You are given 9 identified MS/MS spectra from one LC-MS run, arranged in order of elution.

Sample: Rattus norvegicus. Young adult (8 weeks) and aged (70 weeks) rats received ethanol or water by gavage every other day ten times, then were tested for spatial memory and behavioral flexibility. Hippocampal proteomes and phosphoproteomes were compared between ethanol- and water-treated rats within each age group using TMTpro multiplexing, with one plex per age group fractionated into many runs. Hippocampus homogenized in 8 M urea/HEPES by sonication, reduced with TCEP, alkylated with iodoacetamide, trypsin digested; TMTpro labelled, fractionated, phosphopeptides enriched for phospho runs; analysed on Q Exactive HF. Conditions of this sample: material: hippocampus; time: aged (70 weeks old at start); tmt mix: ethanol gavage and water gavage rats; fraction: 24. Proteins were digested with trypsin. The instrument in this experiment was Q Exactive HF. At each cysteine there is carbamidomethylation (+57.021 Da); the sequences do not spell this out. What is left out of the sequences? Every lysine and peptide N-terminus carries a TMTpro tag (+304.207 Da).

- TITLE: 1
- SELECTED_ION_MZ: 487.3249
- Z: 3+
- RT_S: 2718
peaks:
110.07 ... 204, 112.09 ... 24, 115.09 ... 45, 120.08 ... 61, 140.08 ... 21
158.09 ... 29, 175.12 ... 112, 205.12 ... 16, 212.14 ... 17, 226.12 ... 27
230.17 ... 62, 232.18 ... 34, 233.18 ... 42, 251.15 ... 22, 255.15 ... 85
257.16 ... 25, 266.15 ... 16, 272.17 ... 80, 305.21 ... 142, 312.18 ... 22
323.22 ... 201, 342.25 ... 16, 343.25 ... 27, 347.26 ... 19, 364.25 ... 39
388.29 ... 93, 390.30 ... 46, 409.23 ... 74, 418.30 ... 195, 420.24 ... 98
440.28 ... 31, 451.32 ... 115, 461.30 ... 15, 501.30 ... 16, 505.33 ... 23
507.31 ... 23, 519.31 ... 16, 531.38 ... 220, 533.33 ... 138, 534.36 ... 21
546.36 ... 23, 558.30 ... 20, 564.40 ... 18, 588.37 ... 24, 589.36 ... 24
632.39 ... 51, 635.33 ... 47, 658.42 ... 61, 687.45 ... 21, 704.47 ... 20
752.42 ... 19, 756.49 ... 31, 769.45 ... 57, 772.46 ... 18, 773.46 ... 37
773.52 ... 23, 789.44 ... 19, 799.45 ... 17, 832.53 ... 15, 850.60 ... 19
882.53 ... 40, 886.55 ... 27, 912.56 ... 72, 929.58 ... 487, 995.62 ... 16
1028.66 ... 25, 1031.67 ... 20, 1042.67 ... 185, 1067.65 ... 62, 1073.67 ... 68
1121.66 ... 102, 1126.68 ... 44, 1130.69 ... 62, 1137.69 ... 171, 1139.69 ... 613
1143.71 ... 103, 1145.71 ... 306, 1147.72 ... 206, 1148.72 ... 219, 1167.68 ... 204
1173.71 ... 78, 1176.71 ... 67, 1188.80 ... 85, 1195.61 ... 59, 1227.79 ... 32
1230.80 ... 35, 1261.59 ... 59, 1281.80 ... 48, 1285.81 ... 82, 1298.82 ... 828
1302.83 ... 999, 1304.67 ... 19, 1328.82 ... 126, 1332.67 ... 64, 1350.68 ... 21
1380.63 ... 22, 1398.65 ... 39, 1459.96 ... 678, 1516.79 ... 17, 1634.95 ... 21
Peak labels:
mz,ion
175.12,y1 +R
272.17,y2 +P
704.47,y3 +K
832.53,y4 +Q
929.58,y5 +P
1042.67,y6 +L
418.30,b1 +L
531.38,b2 +L
756.49,b4 +PQ
1188.80,b5 +K
158.09,y1-NH3
255.15,y2-NH3
687.45,y3-NH3
912.56,y5-NH3
390.30,a1
1459.96,precursor
112.09,Imm-R-NH3
305.21,tag ion
Best match: LLPQKPR
ID confidence: 0.99
Alternatives: none

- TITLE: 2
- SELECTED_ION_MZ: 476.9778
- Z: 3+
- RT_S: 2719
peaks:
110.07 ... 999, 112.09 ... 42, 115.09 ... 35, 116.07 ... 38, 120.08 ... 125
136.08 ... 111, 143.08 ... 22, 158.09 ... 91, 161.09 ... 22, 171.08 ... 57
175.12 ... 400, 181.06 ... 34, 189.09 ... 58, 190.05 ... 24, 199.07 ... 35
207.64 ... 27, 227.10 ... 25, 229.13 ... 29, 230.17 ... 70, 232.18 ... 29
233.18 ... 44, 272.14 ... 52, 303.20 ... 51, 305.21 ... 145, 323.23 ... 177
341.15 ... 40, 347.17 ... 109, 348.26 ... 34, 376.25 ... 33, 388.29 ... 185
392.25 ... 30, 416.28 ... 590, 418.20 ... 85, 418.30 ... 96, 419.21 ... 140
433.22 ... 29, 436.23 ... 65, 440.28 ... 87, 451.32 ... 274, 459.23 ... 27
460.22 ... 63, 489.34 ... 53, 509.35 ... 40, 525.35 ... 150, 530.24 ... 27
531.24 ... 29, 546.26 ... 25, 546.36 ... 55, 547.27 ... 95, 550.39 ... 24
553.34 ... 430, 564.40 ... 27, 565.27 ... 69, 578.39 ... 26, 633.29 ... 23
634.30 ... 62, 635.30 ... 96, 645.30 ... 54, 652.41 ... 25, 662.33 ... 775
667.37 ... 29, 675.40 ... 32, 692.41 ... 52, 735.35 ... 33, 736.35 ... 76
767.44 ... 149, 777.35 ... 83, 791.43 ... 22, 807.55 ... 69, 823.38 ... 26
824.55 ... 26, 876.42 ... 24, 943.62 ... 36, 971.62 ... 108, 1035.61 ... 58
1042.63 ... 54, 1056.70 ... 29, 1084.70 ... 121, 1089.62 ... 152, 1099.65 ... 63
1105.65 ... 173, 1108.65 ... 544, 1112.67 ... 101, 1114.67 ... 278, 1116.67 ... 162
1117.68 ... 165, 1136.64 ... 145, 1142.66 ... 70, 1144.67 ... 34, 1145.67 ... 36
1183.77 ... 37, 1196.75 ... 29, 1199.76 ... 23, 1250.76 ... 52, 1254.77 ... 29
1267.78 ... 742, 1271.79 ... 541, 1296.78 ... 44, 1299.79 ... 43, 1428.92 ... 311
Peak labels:
mz,ion
175.12,y1 +R
692.41,y6
824.55,b2 +KS
971.62,b3 +F
1084.70,b4 +L
1183.77,b5 +V
158.09,y1-NH3
229.13,y2-NH3
943.62,a3
1056.70,a4
1428.92,precursor
112.09,Imm-R-NH3
120.08,Imm-F
305.21,tag ion
Best match: KSFLVAR
ID confidence: 0.90
Alternatives: none

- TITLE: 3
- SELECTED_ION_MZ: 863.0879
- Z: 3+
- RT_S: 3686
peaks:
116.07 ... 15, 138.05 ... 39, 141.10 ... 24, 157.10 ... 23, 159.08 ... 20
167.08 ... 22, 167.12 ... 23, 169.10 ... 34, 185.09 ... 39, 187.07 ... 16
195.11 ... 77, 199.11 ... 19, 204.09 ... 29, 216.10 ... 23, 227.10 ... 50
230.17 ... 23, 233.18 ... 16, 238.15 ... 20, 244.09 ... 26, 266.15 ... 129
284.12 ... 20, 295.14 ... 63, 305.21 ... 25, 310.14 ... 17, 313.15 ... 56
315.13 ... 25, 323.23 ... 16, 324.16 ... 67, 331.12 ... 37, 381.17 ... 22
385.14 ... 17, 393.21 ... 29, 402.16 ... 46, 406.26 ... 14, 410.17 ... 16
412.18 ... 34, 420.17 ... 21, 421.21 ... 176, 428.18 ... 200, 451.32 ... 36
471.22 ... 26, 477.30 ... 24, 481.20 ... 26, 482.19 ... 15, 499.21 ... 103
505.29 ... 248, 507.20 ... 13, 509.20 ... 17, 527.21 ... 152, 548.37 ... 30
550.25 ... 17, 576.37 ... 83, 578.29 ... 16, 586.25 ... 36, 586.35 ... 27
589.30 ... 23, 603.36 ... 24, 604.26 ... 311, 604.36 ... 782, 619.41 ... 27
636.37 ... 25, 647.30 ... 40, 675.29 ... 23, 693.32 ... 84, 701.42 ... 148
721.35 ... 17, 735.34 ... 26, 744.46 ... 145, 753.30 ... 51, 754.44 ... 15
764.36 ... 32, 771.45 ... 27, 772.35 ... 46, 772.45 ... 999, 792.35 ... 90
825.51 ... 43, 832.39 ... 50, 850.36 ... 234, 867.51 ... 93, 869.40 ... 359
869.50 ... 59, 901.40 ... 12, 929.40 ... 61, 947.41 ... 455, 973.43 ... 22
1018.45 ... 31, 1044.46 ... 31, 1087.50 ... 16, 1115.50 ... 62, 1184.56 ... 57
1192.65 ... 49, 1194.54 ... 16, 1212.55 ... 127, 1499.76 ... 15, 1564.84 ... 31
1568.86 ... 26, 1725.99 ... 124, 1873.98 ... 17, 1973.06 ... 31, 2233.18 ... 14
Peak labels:
mz,ion
420.17,y4
507.20,y5 +S
604.26,y6 +P
675.29,y7 +A
772.35,y8 +P
869.40,y9 +P
505.29,b2 +EA
604.36,b3 +V
701.42,b4 +P
772.45,b5 +A
869.50,b6 +P
1192.65,b9 +PPE
159.08,y2-H2O
402.16,y4-H2O
586.25,y6-H2O
586.35,b3-H2O
754.44,b5-H2O
406.26,a1
477.30,a2
576.37,a3
744.46,a5
141.10,int PA-CO
157.10,int PS-CO
167.08,int PS-H2O
167.12,int PP-CO
169.10,int PA
185.09,int PS
187.07,int EG
195.11,int PP
199.11,int PE-CO
216.10,int SQ
227.10,int PE
244.09,int QD
266.15,int PAP
284.12,int PEG
295.14,int PSQ-H2O
310.14,int DPP
313.15,int PSQ
315.13,int EGQ
324.16,int PPE
331.12,int SQD
381.17,int DPPA
412.18,int PEGQ
421.21,int PPPE
428.18,int PSQD
499.21,int PSQDA
527.21,int PEGQD
550.25,int PPEPE
578.29,int PPAPSQ
589.30,int PAPPPE
647.30,int PPPEPE
305.21,tag ion
Best match: EAVPAPPPEPEGQDPPAPSQDAS
ID confidence: 0.99
Alternatives: none

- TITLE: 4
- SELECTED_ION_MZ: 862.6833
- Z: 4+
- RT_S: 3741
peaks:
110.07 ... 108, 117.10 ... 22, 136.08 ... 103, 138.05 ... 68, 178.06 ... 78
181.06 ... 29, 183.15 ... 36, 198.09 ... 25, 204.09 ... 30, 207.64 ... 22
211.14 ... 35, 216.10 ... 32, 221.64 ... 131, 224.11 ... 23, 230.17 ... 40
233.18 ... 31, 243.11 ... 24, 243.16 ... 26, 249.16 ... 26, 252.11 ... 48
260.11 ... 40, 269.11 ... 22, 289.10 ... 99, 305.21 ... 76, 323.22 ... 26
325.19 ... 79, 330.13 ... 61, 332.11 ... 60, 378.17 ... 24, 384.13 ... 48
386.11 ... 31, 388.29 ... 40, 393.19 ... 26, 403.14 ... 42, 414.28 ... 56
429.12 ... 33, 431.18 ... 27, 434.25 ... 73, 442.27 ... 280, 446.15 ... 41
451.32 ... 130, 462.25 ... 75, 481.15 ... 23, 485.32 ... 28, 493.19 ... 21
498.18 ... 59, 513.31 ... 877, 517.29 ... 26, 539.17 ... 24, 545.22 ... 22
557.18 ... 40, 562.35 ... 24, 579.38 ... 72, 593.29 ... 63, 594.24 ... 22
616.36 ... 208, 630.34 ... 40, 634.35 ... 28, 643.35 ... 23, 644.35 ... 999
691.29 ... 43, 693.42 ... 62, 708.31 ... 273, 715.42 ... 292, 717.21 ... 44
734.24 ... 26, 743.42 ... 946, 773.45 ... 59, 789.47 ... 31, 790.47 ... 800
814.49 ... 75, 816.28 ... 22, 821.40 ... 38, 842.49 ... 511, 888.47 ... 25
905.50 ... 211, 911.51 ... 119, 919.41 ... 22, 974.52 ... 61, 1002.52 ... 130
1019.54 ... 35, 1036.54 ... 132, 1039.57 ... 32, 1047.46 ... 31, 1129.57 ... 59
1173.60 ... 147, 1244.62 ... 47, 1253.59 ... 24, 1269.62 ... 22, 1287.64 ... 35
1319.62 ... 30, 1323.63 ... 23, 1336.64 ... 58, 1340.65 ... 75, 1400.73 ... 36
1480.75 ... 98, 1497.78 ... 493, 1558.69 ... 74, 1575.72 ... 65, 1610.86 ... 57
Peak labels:
mz,ion
451.32,y1 +K
579.38,y2 +Q
693.42,y3 +N
790.47,y4 +P
905.50,y5 +D
1036.54,y6 +M
1173.60,y7 +H
1287.64,y8 +N
1400.73,y9 +L
1497.78,y10 +P
1610.86,y11 +I
442.27,b1 +H
221.64,b1++
513.31,b2 +A
644.35,b3 +M
743.42,b4 +V
842.49,b5 +V
1002.52,b6 +C
1244.62,b8 +QN
1575.72,b11 +TDD
562.35,y2-NH3
773.45,y4-NH3
888.47,y5-NH3
1480.75,y10-NH3
1558.69,b11-NH3
414.28,a1
485.32,a2
616.36,a3
715.42,a4
814.49,a5
974.52,a6
183.15,int IP-CO
198.09,int NT-H2O
211.14,int IP
216.10,int NT
224.11,int NH-CO
243.11,int QN
252.11,int NH
260.11,int VC
269.11,int HM
289.10,int CQ
325.19,int PLN
330.13,int DDV
332.11,int TDD
378.17,int DVY
384.13,int HMD
403.14,int CQN
431.18,int TDDV
446.15,int NTDD
462.25,int PLNH
493.19,int DDVY
498.18,int NHMD
593.29,int PLNHM
708.31,int PLNHMD
110.07,Imm-H
136.08,Imm-Y
305.21,tag ion
Best match: HAMVVCQNTDDVYIPLNHMDPNQK
ID confidence: 0.99
Alternatives: none

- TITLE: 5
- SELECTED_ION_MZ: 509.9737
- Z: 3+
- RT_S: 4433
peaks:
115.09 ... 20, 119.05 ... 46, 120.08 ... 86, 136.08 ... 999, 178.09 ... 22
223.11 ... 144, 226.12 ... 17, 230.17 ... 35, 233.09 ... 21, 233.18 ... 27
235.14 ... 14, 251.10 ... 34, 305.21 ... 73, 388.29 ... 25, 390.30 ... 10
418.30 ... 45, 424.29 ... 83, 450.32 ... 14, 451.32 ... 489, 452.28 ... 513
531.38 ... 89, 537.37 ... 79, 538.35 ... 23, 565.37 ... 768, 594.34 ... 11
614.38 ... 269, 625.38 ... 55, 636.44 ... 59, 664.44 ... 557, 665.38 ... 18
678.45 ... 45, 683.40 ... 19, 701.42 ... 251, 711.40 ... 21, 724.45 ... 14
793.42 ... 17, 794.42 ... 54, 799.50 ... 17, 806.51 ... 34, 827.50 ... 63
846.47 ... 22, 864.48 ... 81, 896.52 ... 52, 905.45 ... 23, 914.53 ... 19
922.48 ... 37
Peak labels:
mz,ion
451.32,y1 +K
614.38,y2 +Y
701.42,y3 +S
864.48,y4 +Y
452.28,b1 +F
565.37,b2 +I
664.44,b3 +V
827.50,b4 +Y
914.53,b5 +S
683.40,y3-H2O
846.47,y4-H2O
896.52,b5-H2O
424.29,a1
537.37,a2
636.44,a3
799.50,a4
223.11,int YS-CO
233.09,int YS-H2O
251.10,int YS
120.08,Imm-F
136.08,Imm-Y
305.21,tag ion
Best match: FIVYSYK
ID confidence: 0.99
Alternatives: none

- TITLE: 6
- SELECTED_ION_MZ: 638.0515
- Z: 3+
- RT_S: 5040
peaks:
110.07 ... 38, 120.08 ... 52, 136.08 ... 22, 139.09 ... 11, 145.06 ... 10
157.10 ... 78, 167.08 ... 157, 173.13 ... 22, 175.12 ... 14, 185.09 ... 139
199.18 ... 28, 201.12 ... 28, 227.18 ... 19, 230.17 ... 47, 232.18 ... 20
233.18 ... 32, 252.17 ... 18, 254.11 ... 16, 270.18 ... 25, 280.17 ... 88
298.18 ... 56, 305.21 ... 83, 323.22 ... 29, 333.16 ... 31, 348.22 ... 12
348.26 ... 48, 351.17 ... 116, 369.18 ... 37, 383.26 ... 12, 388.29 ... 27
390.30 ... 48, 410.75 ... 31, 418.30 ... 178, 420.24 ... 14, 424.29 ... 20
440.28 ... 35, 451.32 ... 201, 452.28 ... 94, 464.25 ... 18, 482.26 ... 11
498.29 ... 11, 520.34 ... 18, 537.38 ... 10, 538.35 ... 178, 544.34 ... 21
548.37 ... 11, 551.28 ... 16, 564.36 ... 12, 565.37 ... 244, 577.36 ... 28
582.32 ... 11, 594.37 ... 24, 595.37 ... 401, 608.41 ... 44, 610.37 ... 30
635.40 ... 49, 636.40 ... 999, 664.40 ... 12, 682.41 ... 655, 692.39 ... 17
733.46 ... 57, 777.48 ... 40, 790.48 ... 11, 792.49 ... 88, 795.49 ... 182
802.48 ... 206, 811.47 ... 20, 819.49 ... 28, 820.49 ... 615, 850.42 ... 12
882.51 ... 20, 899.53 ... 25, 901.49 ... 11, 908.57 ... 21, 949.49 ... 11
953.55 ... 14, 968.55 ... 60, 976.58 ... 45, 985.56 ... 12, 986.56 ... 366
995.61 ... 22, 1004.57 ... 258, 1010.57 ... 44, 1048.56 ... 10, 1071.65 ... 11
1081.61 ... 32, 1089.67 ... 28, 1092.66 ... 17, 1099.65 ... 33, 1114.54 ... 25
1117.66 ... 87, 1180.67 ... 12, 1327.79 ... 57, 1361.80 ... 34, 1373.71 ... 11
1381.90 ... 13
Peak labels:
mz,ion
451.32,y1 +K
538.35,y2 +S
595.37,y3 +G
682.41,y4 +S
795.49,y5 +L
908.57,y6 +L
995.61,y7 +S
1092.66,y8 +P
418.30,b1 +I
565.37,b2 +F
636.40,b3 +A
733.46,b4 +P
820.49,b5 +S
1004.57,b7 +PS
1117.66,b8 +L
520.34,y2-H2O
577.36,y3-H2O
664.40,y4-H2O
777.48,y5-H2O
802.48,b5-H2O
899.53,b6-H2O
986.56,b7-H2O
1099.65,b8-H2O
390.30,a1
537.38,a2
608.41,a3
792.49,a5
976.58,a7
1089.67,a8
145.06,int SG
157.10,int PS-CO
167.08,int PS-H2O
173.13,int SL-CO
185.09,int PS
199.18,int LL-CO
201.12,int SL
227.18,int LL
280.17,int PSL-H2O
298.18,int PSL
369.18,int PSPS
482.26,int PSPSL
498.29,int PSLLS
120.08,Imm-F
305.21,tag ion
Best match: IFAPSPSLLSGSK
ID confidence: 0.99
Alternatives: none

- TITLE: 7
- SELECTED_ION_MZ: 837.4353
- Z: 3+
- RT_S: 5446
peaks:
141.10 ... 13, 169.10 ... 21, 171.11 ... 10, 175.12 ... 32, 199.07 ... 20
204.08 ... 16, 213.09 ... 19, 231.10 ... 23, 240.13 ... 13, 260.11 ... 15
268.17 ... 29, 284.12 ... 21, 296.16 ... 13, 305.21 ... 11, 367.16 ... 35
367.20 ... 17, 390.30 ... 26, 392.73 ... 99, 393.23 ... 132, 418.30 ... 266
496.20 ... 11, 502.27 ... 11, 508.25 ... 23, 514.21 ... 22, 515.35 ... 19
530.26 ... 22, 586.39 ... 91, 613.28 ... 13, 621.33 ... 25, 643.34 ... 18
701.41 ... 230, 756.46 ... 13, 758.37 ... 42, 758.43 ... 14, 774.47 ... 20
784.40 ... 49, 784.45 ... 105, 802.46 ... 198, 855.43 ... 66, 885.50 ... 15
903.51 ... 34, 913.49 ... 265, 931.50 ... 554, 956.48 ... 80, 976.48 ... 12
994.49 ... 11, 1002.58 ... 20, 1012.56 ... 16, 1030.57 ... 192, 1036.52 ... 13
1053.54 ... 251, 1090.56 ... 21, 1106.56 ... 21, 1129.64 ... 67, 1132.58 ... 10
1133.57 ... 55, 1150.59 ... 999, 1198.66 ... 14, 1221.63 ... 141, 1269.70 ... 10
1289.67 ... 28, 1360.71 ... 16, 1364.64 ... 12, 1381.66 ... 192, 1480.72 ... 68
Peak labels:
mz,ion
175.12,y1 +R
393.23,y3 +FA
508.25,y4 +D
621.33,y5 +I
784.40,y6 +Y
855.43,y7 +A
956.48,y8 +T
1053.54,y9 +P
1150.59,y10 +P
1221.63,y11 +A
1381.66,y12 +C
1480.72,y13 +V
418.30,b1 +L
515.35,b2 +P
586.39,b3 +A
701.41,b4 +D
802.46,b5 +T
931.50,b6 +E
1030.57,b7 +V
1129.64,b8 +V
1289.67,b9 +C
1360.71,b10 +A
1036.52,y9-NH3
1132.58,y10-H2O
1133.57,y10-NH3
1364.64,y12-NH3
784.45,b5-H2O
913.49,b6-H2O
1012.56,b7-H2O
390.30,a1
774.47,a5
903.51,a6
1002.58,a7
141.10,int PA-CO
169.10,int PA
213.09,int TE-H2O
231.10,int TE
260.11,int VC
284.12,int PAD
296.16,int PPT
367.20,int APPT
514.21,int PADTE
530.26,int PPTAY
613.28,int PADTEV
643.34,int PPTAYI
305.21,tag ion
Best match: LPADTEVVCAPPTAYIDFAR
ID confidence: 0.99
Alternatives: none

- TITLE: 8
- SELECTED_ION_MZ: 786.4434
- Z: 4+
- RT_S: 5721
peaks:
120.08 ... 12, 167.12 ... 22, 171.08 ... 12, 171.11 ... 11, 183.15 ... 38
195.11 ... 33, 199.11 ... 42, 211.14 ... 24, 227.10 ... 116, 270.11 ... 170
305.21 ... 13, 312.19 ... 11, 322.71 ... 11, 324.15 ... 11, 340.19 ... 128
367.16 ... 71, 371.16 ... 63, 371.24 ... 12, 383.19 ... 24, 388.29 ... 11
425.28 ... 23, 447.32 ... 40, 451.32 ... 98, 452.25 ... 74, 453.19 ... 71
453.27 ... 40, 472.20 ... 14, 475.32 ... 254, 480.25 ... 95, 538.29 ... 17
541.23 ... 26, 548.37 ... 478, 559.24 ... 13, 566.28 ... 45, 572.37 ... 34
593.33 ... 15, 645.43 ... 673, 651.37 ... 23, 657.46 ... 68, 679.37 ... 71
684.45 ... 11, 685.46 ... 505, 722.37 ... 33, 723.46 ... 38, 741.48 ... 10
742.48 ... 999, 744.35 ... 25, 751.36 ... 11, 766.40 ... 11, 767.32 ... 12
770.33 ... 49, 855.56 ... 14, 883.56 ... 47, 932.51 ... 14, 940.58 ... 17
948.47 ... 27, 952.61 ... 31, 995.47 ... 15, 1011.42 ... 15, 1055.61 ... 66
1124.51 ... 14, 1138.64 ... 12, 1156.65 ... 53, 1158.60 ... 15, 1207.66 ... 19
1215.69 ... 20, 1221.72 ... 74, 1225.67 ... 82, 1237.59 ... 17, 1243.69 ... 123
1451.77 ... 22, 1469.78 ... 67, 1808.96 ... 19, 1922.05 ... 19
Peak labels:
mz,ion
451.32,y1 +K
548.37,y2 +P
645.43,y3 +P
742.48,y4 +P
855.56,y5 +L
952.61,y6 +P
1221.72,y9 +PGD
475.32,b2 +GI
572.37,b3 +P
685.46,b4 +L
883.56,b6 +PT
940.58,b7 +G
1055.61,b8 +D
1156.65,b9 +T
1243.69,b10 +S
1469.78,b12 +PE
1808.96,b15 +PEL
1922.05,b16 +L
1138.64,b9-H2O
1225.67,b10-H2O
1451.77,b12-H2O
447.32,a2
657.46,a4
1215.69,a10
167.12,int PP-CO
171.11,int PT-CO
183.15,int IP-CO
195.11,int PP
199.11,int PT
211.14,int IP
227.10,int PE
270.11,int PGD
312.19,int LPT
324.15,int PEP
340.19,int PEL
367.16,int PGDP
371.16,int PTGD
383.19,int LPGD
453.27,int PELL
472.20,int PTGDT
480.25,int PGDPL
559.24,int PTGDTS
566.28,int PEPEL
679.37,int PEPELL
305.21,tag ion
Best match: GIPLPTGDTSPEPELLPGDPLPPPK
ID confidence: 0.99
Alternatives: none

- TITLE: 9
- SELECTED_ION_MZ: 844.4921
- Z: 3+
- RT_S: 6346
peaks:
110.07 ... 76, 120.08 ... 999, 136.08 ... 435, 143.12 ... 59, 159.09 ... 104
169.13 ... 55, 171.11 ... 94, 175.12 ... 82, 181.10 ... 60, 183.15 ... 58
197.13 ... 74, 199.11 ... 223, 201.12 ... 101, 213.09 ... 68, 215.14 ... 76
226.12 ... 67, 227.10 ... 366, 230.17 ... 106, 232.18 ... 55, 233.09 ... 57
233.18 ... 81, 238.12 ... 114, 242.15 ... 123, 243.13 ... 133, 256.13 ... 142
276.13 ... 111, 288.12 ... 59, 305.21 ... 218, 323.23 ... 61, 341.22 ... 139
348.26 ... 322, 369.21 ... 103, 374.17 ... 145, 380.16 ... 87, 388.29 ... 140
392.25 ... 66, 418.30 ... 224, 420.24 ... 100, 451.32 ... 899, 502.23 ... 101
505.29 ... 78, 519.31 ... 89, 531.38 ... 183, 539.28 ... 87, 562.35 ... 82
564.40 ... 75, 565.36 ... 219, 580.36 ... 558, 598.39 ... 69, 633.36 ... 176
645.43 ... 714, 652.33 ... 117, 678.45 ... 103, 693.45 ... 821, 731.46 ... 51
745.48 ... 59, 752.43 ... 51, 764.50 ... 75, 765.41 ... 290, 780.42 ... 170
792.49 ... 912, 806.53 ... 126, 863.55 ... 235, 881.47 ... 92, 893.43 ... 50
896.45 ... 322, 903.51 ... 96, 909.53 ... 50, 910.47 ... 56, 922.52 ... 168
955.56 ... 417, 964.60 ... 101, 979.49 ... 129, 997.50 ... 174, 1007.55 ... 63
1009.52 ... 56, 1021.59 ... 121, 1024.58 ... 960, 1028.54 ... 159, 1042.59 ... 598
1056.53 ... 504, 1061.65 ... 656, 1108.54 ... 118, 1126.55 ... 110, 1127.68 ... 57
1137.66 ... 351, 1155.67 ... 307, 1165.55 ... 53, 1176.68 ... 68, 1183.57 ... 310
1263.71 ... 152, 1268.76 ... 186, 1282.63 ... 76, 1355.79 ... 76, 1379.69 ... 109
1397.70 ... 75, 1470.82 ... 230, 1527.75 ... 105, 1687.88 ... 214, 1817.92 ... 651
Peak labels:
mz,ion
451.32,y1 +K
580.36,y2 +E
693.45,y3 +L
806.53,y4 +I
863.55,y5 +G
964.60,y6 +T
1061.65,y7 +P
1176.68,y8 +D
1263.71,y9 +S
418.30,b1 +L
531.38,b2 +L
645.43,b3 +N
792.49,b4 +F
955.56,b5 +Y
1042.59,b6 +S
1155.67,b7 +L
1268.76,b8 +I
1355.79,b9 +S
1470.82,b10 +D
562.35,y2-H2O
1024.58,b6-H2O
1137.66,b7-H2O
764.50,a4
1127.68,a7
143.12,int GI-CO
171.11,int GI
181.10,int PT-H2O
199.11,int PT
201.12,int SL
213.09,int DP
215.14,int LE-CO
238.12,int PTG-H2O
243.13,int LE
256.13,int PTG
369.21,int PTGI
120.08,Imm-F
136.08,Imm-Y
305.21,tag ion
Best match: LLNFYSLISDPTGILEK
ID confidence: 0.99
Alternatives: none